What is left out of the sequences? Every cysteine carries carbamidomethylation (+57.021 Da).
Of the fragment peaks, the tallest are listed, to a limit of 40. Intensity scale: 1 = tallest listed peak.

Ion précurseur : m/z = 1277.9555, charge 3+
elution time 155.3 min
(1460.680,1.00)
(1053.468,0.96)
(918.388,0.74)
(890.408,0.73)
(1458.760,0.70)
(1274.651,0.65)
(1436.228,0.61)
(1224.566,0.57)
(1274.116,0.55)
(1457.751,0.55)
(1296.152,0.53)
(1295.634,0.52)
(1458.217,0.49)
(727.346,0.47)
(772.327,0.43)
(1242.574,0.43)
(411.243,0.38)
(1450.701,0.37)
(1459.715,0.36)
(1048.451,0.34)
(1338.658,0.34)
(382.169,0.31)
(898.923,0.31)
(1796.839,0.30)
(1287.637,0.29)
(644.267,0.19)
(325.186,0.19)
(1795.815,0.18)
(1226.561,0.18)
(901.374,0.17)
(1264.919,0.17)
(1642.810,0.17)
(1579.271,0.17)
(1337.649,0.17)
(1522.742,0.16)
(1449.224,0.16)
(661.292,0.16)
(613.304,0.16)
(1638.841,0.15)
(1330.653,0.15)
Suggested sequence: NPSTNFQEPVQPLTQQQVAQMQLK(carb)YYNSDVHR 0.90
Modified residues: carbamylation on K24; Chemical formula: C166H255N49O54S; Mass error: +0.3 ppm; Share of listed intensity explained: 44%; Source protein: Spermidine synthase (SRM, P19623)
Fragment annotation:
(1460.680,1.00) ?
(1053.468,0.96) y8
(918.388,0.74) b8
(890.408,0.73) y7
(1458.760,0.70) ?
(1274.651,0.65) ?
(1436.228,0.61) ?
(1224.566,0.57) y9
(1274.116,0.55) ?
(1457.751,0.55) ?
(1296.152,0.53) ?
(1295.634,0.52) y21++
(1458.217,0.49) ?
(727.346,0.47) y6
(772.327,0.43) b7-NH3
(1242.574,0.43) b11
(411.243,0.38) y3
(1450.701,0.37) ?
(1459.715,0.36) ?
(1048.451,0.34) ?
(1338.658,0.34) ?
(382.169,0.31) b4-H2O
(898.923,0.31) ?
(1796.839,0.30) ?
(1287.637,0.29) ?
(644.267,0.19) b6-NH3
(325.186,0.19) int(PVQ)
(1795.815,0.18) ?
(1226.561,0.18) ?
(901.374,0.17) b8-NH3
(1264.919,0.17) ?
(1642.810,0.17) ?
(1579.271,0.17) ?
(1337.649,0.17) y10
(1522.742,0.16) ?
(1449.224,0.16) y24-NH3++
(661.292,0.16) b6
(613.304,0.16) y5
(1638.841,0.15) ?
(1330.653,0.15) ?

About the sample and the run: Sampled organism(s): Homo sapiens. The sample: strain: LoVo. For digestion, trypsin was used. The technique used to fragment the peptides was HCD.